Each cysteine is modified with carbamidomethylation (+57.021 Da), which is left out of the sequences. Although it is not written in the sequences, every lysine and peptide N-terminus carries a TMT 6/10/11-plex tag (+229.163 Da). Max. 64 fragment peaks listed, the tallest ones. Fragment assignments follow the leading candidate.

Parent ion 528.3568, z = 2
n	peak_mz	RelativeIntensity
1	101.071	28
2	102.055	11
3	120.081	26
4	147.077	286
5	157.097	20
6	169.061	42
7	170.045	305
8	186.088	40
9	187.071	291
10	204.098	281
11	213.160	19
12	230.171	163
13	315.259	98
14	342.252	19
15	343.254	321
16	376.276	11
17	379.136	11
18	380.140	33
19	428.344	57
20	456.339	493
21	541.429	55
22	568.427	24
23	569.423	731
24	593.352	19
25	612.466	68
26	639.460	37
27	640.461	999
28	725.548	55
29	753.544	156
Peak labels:
- y1, 147.077
- y2, 204.098
- b1, 343.254
- b2, 456.339
- b3, 569.423
- b4, 640.461
- b5, 753.544
- y2-H2O, 186.088
- y2-NH3, 187.071
- a1, 315.259
- a2, 428.344
- a3, 541.429
- a4, 612.466
- a5, 725.548
- internal VG, 157.097
- internal IV, 213.160
- Imm-Q, 101.071
- intact tag, 230.171
ID: LLLAIVGQ (confident)
Cleavages seen: 7 of 7
Source protein: Annexin A7 (Anxa7, Q07076)
Measured neutral mass: 1054.699 Da
Residues whose order the peaks leave open: none

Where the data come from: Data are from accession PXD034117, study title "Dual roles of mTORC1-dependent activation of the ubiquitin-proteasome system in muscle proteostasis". The specimen is from Mus musculus. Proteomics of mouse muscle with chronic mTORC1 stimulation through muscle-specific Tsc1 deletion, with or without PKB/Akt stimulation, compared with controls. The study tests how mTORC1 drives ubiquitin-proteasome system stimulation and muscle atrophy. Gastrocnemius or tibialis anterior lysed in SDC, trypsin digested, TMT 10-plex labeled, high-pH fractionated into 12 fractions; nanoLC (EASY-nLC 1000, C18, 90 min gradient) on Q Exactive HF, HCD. Sample details: material: skeletal muscle. The digestion used trypsin. Tandem mass spectra were obtained on Q Exactive HF.